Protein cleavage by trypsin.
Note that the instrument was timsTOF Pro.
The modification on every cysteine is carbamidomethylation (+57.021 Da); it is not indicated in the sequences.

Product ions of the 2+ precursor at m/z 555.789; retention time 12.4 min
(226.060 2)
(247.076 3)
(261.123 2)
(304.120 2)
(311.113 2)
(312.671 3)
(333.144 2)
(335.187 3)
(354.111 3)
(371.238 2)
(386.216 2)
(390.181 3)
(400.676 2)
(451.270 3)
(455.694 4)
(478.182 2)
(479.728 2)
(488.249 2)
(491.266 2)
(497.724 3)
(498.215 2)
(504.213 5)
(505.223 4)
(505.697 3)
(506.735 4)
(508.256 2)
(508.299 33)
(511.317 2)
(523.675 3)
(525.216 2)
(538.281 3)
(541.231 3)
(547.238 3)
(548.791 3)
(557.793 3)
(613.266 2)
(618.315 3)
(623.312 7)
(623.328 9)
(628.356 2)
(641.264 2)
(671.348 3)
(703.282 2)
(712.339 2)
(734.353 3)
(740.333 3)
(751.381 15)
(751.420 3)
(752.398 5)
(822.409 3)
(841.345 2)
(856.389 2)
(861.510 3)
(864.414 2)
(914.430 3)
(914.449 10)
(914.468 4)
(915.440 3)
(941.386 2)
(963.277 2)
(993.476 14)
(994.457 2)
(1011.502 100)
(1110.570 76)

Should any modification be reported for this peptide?
No modifications to list.

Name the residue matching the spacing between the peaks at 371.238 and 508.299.
That is a gap of 137.061, so it matches histidine (H) (residue mass 137.059).

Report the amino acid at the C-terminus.
Arginine, written R.

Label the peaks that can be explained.
261.123 internal-PY, 371.238 y3, 488.249 b4, 491.266 y4-NH3, 508.299 y4, 623.328 y5, 641.264 internal-PYQDH, 712.339 a6, 734.353 y6-NH3, 740.333 b6, 751.381 y6, 914.449 y7, 993.476 y8-H2O, 994.457 y8-NH3, 1011.502 y8, 1110.570 precursor

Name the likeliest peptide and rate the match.
VPYQDHPVR (prob. 99%)

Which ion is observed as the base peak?
m/z: 1011.502 | Ion: y8 | Description: the last 8 residues (PYQDHPVR), charge 1+

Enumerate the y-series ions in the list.
y3, y4, y5, y6, y7 and y8.

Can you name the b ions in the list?
b4 and b6.